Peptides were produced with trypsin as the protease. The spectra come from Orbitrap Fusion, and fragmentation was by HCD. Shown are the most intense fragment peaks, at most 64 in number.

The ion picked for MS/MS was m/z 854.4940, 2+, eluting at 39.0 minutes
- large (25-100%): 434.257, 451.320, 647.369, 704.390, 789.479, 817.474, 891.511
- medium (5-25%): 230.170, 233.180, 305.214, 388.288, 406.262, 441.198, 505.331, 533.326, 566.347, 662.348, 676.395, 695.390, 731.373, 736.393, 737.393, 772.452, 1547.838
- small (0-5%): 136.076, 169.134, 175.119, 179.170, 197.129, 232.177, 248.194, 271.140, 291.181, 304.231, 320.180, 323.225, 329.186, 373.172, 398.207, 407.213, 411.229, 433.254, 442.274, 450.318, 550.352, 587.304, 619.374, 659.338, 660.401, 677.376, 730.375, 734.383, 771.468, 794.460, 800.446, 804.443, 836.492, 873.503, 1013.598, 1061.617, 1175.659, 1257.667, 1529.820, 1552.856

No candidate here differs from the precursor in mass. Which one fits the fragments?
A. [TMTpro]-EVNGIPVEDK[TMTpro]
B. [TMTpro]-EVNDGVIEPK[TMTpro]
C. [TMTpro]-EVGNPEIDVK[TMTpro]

Answer: A, [TMTpro]-EVNGIPVEDK[TMTpro]. Totals of matched b and y ions: 14 for A, 7 for B and 6 for C.

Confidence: 99%
Peak annotations: 169.134 -> PV-CO internal | 197.129 -> PV internal | 271.140 -> VNG internal | 305.214 -> tag ion | 406.262 -> a1 | 434.257 -> b1 | 441.198 -> PVED internal | 451.320 -> y1 | 505.331 -> a2 | 533.326 -> b2 | 566.347 -> y2 | 619.374 -> a3 | 647.369 -> b3 | 676.395 -> a4 | 677.376 -> y3-H2O | 695.390 -> y3 | 704.390 -> b4 | 789.479 -> a5 | 794.460 -> y4 | 800.446 -> b5-NH3 | 817.474 -> b5 | 873.503 -> y5-H2O | 891.511 -> y5 | 1013.598 -> b7 | 1061.617 -> y7 | 1175.659 -> y8 | 1257.667 -> b9